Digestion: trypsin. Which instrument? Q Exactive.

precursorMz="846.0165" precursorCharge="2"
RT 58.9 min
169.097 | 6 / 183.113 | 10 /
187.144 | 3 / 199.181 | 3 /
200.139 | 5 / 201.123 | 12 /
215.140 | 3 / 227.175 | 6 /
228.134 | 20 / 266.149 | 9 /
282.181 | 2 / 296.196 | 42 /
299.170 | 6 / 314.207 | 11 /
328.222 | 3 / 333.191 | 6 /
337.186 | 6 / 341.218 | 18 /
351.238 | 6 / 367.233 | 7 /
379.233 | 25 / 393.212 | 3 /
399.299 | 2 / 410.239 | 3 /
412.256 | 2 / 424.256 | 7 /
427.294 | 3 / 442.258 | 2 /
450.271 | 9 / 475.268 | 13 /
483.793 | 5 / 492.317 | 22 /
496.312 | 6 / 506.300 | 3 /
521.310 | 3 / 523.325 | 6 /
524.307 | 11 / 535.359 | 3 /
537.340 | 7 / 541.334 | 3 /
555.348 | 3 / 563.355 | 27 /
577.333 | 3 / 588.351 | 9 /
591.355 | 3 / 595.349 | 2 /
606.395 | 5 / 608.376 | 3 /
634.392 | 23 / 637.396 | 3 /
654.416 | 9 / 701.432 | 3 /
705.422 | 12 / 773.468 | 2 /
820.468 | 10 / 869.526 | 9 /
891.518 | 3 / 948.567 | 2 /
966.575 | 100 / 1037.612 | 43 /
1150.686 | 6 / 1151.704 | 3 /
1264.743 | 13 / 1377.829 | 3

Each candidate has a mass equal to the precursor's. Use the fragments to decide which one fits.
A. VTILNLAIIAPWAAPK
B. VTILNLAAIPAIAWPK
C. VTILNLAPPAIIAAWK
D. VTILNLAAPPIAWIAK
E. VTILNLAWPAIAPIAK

C

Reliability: 0.99
Explained peaks: 333.191: y2 +WK, 475.268: y4 +AA, 588.351: y5 +I, 701.432: y6 +I, 869.526: y8 +PA, 966.575: y9 +P, 483.793: y9++, 1037.612: y10 +A, 1150.686: y11 +L, 1264.743: y12 +N, 1377.829: y13 +L, 201.123: b2 +VT, 314.207: b3 +I, 427.294: b4 +L, 541.334: b5 +N, 654.416: b6 +L, 183.113: b2-H2O, 296.196: b3-H2O, 523.325: b5-H2O, 524.307: b5-NH3, 637.396: b6-NH3, 399.299: a4, 169.097: int AP, 187.144: int TI-CO, 199.181: int IL-CO, 200.139: int LN-CO, 215.140: int TI, 227.175: int IL, 228.134: int LN, 266.149: int APP, 282.181: int LAP, 299.170: int NLA, 328.222: int TIL, 337.186: int APPA, 341.218: int ILN, 379.233: int LAPP, 412.256: int LNLA, 492.317: int PPAII, 537.340: int PAIIAA, 563.355: int PPAIIA